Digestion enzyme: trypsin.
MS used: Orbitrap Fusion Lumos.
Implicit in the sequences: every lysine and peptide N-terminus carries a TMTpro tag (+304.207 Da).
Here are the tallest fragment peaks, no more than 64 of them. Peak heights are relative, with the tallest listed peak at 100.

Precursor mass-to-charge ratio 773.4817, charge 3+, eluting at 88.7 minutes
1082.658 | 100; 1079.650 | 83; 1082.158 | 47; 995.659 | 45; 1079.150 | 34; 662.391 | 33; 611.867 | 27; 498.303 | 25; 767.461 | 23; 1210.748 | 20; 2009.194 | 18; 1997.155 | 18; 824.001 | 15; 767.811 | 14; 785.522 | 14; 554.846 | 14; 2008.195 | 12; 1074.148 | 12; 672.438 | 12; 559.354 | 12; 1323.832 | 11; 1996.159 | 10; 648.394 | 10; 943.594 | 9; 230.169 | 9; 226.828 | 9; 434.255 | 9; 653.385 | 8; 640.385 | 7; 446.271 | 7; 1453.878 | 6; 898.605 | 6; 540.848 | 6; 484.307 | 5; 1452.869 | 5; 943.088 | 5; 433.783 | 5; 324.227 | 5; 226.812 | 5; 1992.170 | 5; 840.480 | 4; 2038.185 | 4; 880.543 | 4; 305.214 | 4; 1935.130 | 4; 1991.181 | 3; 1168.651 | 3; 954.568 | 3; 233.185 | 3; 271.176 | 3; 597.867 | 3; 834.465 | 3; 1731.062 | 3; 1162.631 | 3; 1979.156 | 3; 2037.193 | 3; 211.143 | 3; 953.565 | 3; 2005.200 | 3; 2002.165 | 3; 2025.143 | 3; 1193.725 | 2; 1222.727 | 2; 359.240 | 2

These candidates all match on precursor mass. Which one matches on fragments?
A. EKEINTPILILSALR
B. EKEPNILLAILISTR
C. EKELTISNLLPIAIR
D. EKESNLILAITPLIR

The answer is EKEINTPILILSALR, option A. Matches (b and y ions) = 21 for A, 6 for B, 9 for C and 6 for D.

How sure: 99%
Marked peaks: {"359.240": "y3", "446.271": "y4", "559.354": "y5", "672.438": "y6", "785.522": "y7", "898.605": "y8", "995.659": "y9", "1210.748": "y11", "1323.832": "y12", "1452.869": "y13", "943.088": "y14²⁺", "434.255": "b1", "433.783": "b2²⁺", "498.303": "b3²⁺", "554.846": "b4²⁺", "1222.727": "b5", "611.867": "b5²⁺", "662.391": "b6²⁺", "767.461": "b8²⁺", "824.001": "b9²⁺", "880.543": "b10²⁺", "271.176": "y2-NH3", "1193.725": "y11-NH3", "653.385": "b6-H2O²⁺", "767.811": "prec-NH3³⁺", "211.143": "internal PI", "324.227": "internal PIL", "305.214": "whole tag", "943.594": "y14²⁺ isotope", "1453.878": "y13 isotope"}